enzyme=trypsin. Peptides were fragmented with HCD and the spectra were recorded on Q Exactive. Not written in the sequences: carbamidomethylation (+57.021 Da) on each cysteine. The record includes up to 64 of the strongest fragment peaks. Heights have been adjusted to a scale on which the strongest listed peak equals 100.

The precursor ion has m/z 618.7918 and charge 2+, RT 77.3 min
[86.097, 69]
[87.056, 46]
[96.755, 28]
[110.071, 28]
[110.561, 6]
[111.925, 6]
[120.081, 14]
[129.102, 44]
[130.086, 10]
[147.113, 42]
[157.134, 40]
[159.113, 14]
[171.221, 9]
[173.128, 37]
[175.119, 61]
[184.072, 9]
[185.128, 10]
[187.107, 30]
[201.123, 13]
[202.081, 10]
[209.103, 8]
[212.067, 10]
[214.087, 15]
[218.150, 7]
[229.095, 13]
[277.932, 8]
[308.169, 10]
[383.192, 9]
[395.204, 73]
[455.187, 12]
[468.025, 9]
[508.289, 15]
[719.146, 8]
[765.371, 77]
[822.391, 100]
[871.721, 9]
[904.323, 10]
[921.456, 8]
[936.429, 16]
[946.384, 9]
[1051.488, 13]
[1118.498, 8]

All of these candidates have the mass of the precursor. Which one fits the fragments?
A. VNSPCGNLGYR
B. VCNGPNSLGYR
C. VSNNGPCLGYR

Answer: C
Tally of matched b and y ions: 4 for A, 3 for B and 8 for C.

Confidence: 99%
Peak identities:
| m/z | ion |
|---|---|
| 822.391 | y7 |
| 765.371 | y6 |
| 395.204 | y3 |
| 86.097 | immonium L/I |
| 175.119 | y1 |
| 87.056 | immonium N |
| 187.107 | b2 |
| 936.429 | y8 |
| 508.289 | y4 |
| 159.113 | a2 |
| 229.095 | internal NN |
| 455.187 | b5-NH3 |
| 202.081 | internal SN |
| 184.072 | internal SN-H2O |
| 383.192 | y6++ |